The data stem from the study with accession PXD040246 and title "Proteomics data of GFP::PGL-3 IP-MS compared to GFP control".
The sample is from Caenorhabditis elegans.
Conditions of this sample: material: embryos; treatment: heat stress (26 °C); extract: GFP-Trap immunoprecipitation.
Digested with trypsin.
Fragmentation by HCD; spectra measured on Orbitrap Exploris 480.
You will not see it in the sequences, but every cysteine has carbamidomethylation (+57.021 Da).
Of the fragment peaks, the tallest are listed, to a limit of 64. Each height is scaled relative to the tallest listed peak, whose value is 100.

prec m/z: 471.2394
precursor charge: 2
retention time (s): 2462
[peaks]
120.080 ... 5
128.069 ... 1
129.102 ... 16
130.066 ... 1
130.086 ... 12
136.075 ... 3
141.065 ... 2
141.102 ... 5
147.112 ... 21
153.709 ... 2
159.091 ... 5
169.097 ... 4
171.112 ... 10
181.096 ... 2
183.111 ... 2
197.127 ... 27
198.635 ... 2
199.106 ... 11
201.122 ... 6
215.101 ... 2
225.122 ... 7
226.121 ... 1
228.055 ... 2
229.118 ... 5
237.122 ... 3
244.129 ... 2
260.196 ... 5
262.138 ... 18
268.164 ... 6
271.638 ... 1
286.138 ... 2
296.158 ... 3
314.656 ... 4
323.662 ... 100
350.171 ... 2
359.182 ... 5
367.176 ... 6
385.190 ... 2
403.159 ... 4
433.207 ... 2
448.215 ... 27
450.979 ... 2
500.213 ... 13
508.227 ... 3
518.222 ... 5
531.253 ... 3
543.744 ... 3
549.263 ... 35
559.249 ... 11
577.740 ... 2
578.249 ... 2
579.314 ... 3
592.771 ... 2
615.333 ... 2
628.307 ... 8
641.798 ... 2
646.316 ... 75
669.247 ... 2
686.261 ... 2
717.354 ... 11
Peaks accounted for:
323.662  y(5) 2+
646.316  y(5)
549.263  y(4)
448.215  y(3)
197.127  a(2)
147.112  y(1)
262.138  y(2)
129.102  y(1)-H2O
500.213  internal PTWD
130.086  y(1)-NH3
199.106  internal PT
717.354  y(6)
171.112  internal PT-CO
628.307  y(5)-H2O
225.122  b(2)
268.164  a(3)
359.182  y(6) 2+
141.102  internal AP-CO
159.091  Imm-W
314.656  y(5)-H2O 2+
403.159  internal TWD
169.097  internal AP
296.158  b(3)
531.253  y(4)-H2O
244.129  y(2)-H2O
181.096  internal PT-H2O
350.171  y(6)-H2O 2+
Ranking:
* [Gln->pyro-Glu]-QLAPTWDK | 99%
Calculated monoisotopic mass: 940.4654 Da
Share of listed intensity explained: 82%
Protein match: Protein disulfide-isomerase 2 (pdi-2, Q17770)
Location: 398-405
Precursor neutral mass: 940.464 Da